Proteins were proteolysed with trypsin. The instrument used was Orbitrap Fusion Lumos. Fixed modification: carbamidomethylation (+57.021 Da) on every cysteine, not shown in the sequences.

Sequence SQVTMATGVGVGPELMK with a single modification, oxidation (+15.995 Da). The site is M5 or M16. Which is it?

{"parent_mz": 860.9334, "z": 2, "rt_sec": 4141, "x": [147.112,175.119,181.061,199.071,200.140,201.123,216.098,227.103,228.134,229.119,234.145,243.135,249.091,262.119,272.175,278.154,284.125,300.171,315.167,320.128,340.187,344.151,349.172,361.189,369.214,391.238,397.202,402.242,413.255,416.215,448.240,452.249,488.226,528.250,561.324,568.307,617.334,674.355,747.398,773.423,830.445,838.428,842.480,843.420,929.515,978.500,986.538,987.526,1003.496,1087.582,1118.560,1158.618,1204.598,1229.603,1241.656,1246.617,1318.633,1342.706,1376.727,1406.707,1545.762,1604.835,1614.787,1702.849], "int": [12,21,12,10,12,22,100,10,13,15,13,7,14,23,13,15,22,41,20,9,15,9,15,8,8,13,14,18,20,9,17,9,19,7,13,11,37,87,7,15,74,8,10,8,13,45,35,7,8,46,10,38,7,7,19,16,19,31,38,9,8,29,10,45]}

A modification at M5 accounts for y6 at 674.355, y8 at 830.445 and y11 at 1087.582, whereas one at M16 does not. The modified residue is M5: SQVTM[Oxidation]ATGVGVGPELMK.

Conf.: near certain
Assignments: b2 216.098; y6 674.355; y8 830.445; y11 1087.582; y12 1158.618; y5 617.334; y10 986.538; y14-CH4SO 1342.706; int(VT) 201.123; int(GPE) 284.125; b3 315.167; y13-CH4SO 1241.656; y2 278.154; y7 773.423; int(PEL) 340.187; int(TM[Oxidation]) 249.091; int(QV) 228.134; y9 929.515; y3 391.238; int(QV-CO) 200.140; y1 147.112; int(PE) 227.103; b2-NH3 199.071; y14 1406.707; int(TM[Oxidation]A) 320.128; b4 416.215; int(EL) 243.135